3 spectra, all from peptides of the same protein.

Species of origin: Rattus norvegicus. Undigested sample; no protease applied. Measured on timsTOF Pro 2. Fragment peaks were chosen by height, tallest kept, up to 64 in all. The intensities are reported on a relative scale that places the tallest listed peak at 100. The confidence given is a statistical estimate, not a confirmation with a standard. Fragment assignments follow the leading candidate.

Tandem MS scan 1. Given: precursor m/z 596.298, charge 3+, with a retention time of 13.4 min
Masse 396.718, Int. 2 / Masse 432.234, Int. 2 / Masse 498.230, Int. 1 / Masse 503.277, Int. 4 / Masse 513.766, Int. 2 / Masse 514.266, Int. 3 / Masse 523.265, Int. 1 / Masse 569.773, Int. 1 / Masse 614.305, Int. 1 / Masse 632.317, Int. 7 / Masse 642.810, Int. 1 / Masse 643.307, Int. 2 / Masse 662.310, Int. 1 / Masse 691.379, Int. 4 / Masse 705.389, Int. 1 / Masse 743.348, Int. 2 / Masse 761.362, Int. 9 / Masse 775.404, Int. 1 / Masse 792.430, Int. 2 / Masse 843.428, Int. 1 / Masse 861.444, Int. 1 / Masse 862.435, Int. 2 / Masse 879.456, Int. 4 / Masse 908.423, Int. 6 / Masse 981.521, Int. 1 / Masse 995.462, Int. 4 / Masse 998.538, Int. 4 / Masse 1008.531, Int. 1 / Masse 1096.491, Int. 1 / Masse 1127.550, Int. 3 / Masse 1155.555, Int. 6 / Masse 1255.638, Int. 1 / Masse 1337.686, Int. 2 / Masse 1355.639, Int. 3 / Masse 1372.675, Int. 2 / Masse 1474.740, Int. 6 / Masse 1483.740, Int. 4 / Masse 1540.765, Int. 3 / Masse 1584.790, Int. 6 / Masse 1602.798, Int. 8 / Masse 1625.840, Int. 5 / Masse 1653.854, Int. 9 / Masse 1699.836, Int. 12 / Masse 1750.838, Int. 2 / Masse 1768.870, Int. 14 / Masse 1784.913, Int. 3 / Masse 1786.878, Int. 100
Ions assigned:
| m/z | ion |
|---|---|
| 432.234 | y4 |
| 503.277 | y5 |
| 632.317 | y6 |
| 761.362 | y7 |
| 908.423 | y8 |
| 995.462 | y9 |
| 498.230 | y9 2+ |
| 1096.491 | y10 |
| 1337.686 | y12 |
| 1474.740 | y13 |
| 1602.798 | y14 |
| 1699.836 | y15 |
| 691.379 | b6 |
| 792.430 | b7 |
| 396.718 | b7 2+ |
| 879.456 | b8 |
| 513.766 | b9 2+ |
| 1155.555 | b10 |
| 642.810 | b11 2+ |
| 1355.639 | b12 |
| 1483.740 | b13 |
| 1540.765 | b14 |
| 1653.854 | b15 |
| 614.305 | y6-H2O |
| 743.348 | y7-H2O |
| 1584.790 | y14-H2O |
| 775.404 | b7-NH3 |
| 861.444 | b8-H2O |
| 862.435 | b8-NH3 |
| 1008.531 | b9-H2O |
| 569.773 | b10-NH3 2+ |
| 1625.840 | a15 |
| 1786.878 | precursor |
| 705.389 | internal PQHKIT |
Putative peptide: SPQHKITSFEEAKGLD (confident)

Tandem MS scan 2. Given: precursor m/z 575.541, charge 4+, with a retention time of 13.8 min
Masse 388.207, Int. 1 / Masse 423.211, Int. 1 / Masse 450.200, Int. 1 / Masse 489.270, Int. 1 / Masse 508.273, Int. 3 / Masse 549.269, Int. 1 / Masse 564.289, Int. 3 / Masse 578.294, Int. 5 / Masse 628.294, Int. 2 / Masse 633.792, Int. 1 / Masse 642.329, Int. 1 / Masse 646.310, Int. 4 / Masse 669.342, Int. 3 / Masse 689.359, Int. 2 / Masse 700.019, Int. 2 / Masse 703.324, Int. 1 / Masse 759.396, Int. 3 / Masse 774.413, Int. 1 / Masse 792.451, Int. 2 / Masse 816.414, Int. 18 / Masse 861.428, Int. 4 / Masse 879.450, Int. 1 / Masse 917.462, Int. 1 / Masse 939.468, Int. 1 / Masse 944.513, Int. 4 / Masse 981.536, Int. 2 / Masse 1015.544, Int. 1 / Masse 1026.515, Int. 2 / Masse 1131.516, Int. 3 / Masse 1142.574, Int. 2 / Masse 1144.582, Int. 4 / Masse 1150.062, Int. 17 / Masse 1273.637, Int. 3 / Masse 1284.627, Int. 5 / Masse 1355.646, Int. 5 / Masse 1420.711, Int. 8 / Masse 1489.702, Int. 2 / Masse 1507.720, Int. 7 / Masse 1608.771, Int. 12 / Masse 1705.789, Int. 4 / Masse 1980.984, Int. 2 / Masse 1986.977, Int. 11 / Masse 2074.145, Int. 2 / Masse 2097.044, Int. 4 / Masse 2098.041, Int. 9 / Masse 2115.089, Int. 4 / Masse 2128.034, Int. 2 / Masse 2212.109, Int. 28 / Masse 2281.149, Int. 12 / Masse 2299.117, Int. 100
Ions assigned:
| m/z | ion |
|---|---|
| 646.310 | y5 |
| 759.396 | y6 |
| 816.414 | y7 |
| 944.513 | y8 |
| 1015.544 | y9 |
| 508.273 | y9 2+ |
| 1144.582 | y10 |
| 1273.637 | y11 |
| 1420.711 | y12 |
| 1507.720 | y13 |
| 1608.771 | y14 |
| 861.428 | y15 2+ |
| 1986.977 | y17 |
| 2115.089 | y18 |
| 2212.109 | y19 |
| 450.200 | b4 |
| 578.294 | b5 |
| 792.451 | b7 |
| 879.450 | b8 |
| 1026.515 | b9 |
| 1284.627 | b11 |
| 1355.646 | b12 |
| 642.329 | b17 3+ |
| 628.294 | y5-H2O |
| 564.289 | y10-NH3 2+ |
| 1489.702 | y13-H2O |
| 2097.044 | y18-H2O |
| 2098.041 | y18-NH3 |
| 774.413 | b7-H2O |
| 388.207 | b7-NH3 2+ |
| 633.792 | b11-H2O 2+ |
| 669.342 | b12-H2O 2+ |
| 1150.062 | precursor 2+ |
| 2299.117 | precursor |
Putative peptide: SPQHKITSFEEAKGLDRINE (confident)

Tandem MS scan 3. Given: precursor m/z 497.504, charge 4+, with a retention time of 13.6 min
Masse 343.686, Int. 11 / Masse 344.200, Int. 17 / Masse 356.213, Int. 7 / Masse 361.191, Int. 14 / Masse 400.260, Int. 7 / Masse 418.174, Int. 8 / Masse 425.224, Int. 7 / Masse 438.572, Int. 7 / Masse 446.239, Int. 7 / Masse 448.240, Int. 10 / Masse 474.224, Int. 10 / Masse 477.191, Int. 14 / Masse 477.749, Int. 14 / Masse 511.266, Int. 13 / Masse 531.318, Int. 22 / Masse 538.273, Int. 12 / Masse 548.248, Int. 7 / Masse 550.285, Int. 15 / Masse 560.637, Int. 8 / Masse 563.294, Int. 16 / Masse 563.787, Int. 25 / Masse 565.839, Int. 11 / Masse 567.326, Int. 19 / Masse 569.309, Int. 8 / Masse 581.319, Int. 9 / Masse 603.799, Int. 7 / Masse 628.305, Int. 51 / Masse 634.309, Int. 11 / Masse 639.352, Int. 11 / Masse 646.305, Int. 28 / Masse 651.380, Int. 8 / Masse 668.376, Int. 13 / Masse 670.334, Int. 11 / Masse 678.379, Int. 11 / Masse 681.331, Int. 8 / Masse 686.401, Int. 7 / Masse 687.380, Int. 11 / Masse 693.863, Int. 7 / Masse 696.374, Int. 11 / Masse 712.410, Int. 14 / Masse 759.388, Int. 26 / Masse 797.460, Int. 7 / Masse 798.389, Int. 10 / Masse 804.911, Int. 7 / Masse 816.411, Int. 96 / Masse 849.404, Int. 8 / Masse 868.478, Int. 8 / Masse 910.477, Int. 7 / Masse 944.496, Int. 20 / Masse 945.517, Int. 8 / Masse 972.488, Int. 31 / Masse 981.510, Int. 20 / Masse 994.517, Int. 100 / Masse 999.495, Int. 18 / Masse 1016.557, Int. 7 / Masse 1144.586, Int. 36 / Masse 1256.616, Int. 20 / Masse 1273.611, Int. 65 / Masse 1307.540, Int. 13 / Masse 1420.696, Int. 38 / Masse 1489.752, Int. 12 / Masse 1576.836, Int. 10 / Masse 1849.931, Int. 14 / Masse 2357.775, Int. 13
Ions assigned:
| m/z | ion |
|---|---|
| 646.305 | y5 |
| 759.388 | y6 |
| 816.411 | y7 |
| 944.496 | y8 |
| 1144.586 | y10 |
| 1273.611 | y11 |
| 425.224 | y11 3+ |
| 1420.696 | y12 |
| 474.224 | y12 3+ |
| 804.911 | y14 2+ |
| 1849.931 | y16 |
| 567.326 | b5 |
| 972.488 | b8 |
| 538.273 | b14 3+ |
| 628.305 | y5-H2O |
| 798.389 | y7-H2O |
| 563.787 | y10-H2O 2+ |
| 1256.616 | y11-NH3 |
| 1489.752 | y13-H2O |
| 550.285 | b5-NH3 |
| 696.374 | b6-H2O |
| 477.749 | b8-H2O 2+ |
| 477.191 | internal FEEA |
Putative peptide: HKITSFEEAKGLDRINE (confident)

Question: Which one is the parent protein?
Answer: Protein phosphatase 3 catalytic subunit alpha (Ppp3ca, P63329).

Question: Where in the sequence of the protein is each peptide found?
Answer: SPQHKITSFEEAKGLD (462-477), SPQHKITSFEEAKGLDRINE (462-481), HKITSFEEAKGLDRINE (465-481).

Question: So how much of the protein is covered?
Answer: Together they cover 20 out of 521 residues (4%).